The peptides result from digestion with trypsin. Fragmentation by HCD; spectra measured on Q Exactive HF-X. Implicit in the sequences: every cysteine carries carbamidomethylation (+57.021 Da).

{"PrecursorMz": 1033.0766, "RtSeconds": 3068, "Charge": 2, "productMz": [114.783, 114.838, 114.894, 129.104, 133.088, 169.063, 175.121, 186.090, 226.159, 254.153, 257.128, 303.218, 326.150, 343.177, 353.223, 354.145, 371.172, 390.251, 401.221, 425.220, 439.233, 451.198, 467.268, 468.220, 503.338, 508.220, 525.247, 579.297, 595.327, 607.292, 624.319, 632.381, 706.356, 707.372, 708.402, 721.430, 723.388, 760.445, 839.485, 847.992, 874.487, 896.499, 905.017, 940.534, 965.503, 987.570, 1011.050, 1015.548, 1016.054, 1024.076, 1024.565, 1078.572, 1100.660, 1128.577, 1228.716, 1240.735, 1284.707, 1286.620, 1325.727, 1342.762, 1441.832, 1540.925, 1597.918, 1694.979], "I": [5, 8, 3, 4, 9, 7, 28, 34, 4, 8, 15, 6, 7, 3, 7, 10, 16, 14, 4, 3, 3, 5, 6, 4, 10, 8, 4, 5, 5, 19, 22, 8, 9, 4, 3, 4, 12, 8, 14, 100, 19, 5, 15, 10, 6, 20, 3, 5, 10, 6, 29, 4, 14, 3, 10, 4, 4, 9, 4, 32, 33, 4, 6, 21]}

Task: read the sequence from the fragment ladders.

The precursor at m/z 1033.0766 with charge 2+ has a neutral mass of 2064.139 Da.

Starting from water plus a proton (19.018), the y series reads from the C-terminus:
y1 175.121: +156.103 = R
y2 303.218: +128.097 = K
y3 390.251: +87.033 = S
y4 503.338: +113.087 = L/I
y5 632.381: +129.043 = E
y6 760.445: +128.064 = Q
y7 874.487: +114.042 = N
y8 987.570: +113.083 = L/I
y9 1100.660: +113.090 = L/I
y10 1228.716: +128.056 = Q
y11 1342.762: +114.046 = N
y12 1441.832: +99.070 = V
y 1597.918: +156.086 = possibly R, or G + V
y 1694.979: +97.061 = P
Remainder from the last y ion to MH+: 370.17 = a gap that this step does not resolve

b series, read from the N-terminus, starting from a proton (1.007):
b2 186.090: +185.083 = possibly A + N, or G + Q
b3 257.128: +71.038 = A
b4 371.172: +114.044 = N
b6 525.247: +154.075 = possibly G + P
b7 624.319: +99.072 = V
b8 723.388: +99.069 = V
b 1078.572: +355.184 = a gap that this step does not resolve

Between the cleavages of b 525.247 and y 1597.918, by the precursor mass: 57.01 = G

Putting the steps together: [gap 185.083]ANPGVVNQLLNQELSKR. This is not a full sequence. Any L could be I.

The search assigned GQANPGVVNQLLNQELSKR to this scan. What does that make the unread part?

GQ accounts for the 185.083 gap (calc. 185.080).
Whole peptide: calculated 2064.108 Da, measured 2064.139.

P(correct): 99%
Identified fragments:
b2-NH3: 169.063
y1: 175.121
b2: 186.090
int. PGV: 254.153
b3: 257.128
y2: 303.218
a4: 343.177
int. PGVV: 353.223
b4-NH3: 354.145
b4: 371.172
y3: 390.251
b5-NH3: 451.198
int. PGVVN: 467.268
y4: 503.338
b6-NH3: 508.220
b6: 525.247
int. PGVVNQ: 595.327
b7-NH3: 607.292
b7: 624.319
y5: 632.381
b8-NH3: 706.356
b8: 723.388
y6: 760.445
y15-NH3 2+: 839.485
y15 2+: 847.992
y7: 874.487
y16-NH3 2+: 896.499
y16 2+: 905.017
y17 2+: 940.534
y8: 987.570
parent-H2O 2+: 1024.076
parent-NH3 2+: 1024.565
b11: 1078.572
y9: 1100.660
y10: 1228.716
y11-NH3: 1325.727
y11: 1342.762
y12: 1441.832
y14: 1597.918
y15: 1694.979